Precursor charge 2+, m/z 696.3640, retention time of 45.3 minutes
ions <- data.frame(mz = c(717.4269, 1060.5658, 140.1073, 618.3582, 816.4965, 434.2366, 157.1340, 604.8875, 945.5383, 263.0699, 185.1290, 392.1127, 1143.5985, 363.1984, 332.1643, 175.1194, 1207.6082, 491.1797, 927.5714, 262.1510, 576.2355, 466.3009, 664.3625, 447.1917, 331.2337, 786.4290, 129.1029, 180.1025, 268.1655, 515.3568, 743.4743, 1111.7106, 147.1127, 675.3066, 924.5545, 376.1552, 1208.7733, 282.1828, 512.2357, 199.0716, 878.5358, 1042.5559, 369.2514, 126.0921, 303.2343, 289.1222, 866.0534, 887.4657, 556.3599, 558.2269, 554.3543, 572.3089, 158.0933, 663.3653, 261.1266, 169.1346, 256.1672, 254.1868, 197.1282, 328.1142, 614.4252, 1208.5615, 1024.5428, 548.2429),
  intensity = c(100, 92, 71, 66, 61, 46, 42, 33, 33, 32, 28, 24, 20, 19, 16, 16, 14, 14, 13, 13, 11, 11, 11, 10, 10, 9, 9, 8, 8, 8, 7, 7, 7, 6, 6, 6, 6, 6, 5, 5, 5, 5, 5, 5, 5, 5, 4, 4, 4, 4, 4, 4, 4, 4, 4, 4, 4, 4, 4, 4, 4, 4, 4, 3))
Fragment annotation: 717.4269 [y6]; 1060.5658 [y9]; 618.3582 [y5]; 816.4965 [y7]; 434.2366 [y4]; 157.1340 [a2]; 945.5383 [y8]; 263.0699 [internal-M(+15.99)D]; 185.1290 [b2]; 392.1127 [internal-M(+15.99)DE]; 1143.5985 [y10-CH4SO]; 363.1984 [y3]; 332.1643 [b3]; 175.1194 [y1]; 1207.6082 [y10]; 491.1797 [internal-M(+15.99)DEV]; 262.1510 [y2]; 576.2355 [b5]; 664.3625 [parent-CH4SO^2]; 447.1917 [b4]; 268.1655 [b3-CH4SO]; 675.3066 [b6]; 376.1552 [internal-LM(+15.99)D]; 512.2357 [b5-CH4SO]; 1042.5559 [y9-H2O]; 558.2269 [b5-H2O]; 158.0933 [y1-NH3]; 261.1266 [internal-LM(+15.99)]; 256.1672 [internal-K(+56.03)A]; 548.2429 [a5]
Candidate sequences:
* ALM(+15.99)DEVVK(+56.03)ATSR (prob. 0.90)
Formula: C58H102N16O21S
Calculated mass: 1390.7126 Da
Mass error: +0.6 ppm
Share of listed intensity explained: 71%
Backbone bonds with an ion: 10 of 11
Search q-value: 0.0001
From protein: Phosphoglycerate kinase 1 (PGK1, P00558)
Protein positions: 354-365
Measured neutral mass: 1390.713 Da

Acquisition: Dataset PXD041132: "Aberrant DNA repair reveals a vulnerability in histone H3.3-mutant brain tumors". Derived from Homo sapiens. Total extracts run on SDS-PAGE; histone and SNAP-H3.3 bands excised, propionylated, trypsin digested, C8 StageTip cleaned; C18 nanoLC 50-min gradient, Q Exactive HF DDA top10. The sample: strain: U2OS; material: cells (histone gel bands from total extract). The proteins had been digested by trypsin. The measurements used Q Exactive HF as the mass spectrometer and HCD for fragmentation.